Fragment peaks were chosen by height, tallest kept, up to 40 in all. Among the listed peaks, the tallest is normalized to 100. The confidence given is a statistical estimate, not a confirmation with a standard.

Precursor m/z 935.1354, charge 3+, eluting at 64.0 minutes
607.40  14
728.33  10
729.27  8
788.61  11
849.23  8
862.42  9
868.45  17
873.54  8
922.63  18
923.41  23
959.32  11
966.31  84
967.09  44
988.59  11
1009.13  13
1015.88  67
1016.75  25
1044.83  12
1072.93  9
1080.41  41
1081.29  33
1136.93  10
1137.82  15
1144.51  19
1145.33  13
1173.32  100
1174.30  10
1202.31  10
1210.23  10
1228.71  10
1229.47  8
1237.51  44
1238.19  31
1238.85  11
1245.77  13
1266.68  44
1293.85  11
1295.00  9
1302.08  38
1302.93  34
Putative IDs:
1. SLEEGQEVSFEIVEGNRGPQASN(+0.98)VVK - 0.30
2. SLEEGQEVSFEIVEGN(+0.98)RGPQASNVVK - 0.25
3. SLEEGQEVSFEIVEGNRGPQ(+0.98)ASNVVK - 0.20
The site of the modification is ambiguous.
Peak identities, assuming the first:
923.41: y17++
966.31: y18++ +S
1015.88: y19++ +V
1080.41: y20++ +E
1144.51: y21++ +Q
1173.32: y22++ +G
1237.51: y23++ +E
1302.08: y24++ +E
959.32: b9
728.33: y14++ or y7-H2O

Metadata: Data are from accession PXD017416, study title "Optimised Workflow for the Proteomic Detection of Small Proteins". The sample under study is from Bacillus subtilis subsp. subtilis str. 168. Sample details: strain: 168 trp+; material: cells (intracellular proteins); extract: Lys-C digest; method: LTQ Orbitrap Elite, CID. Acquired with CID fragmentation. Fragment masses are of low resolution, good to about 0.5 m/z.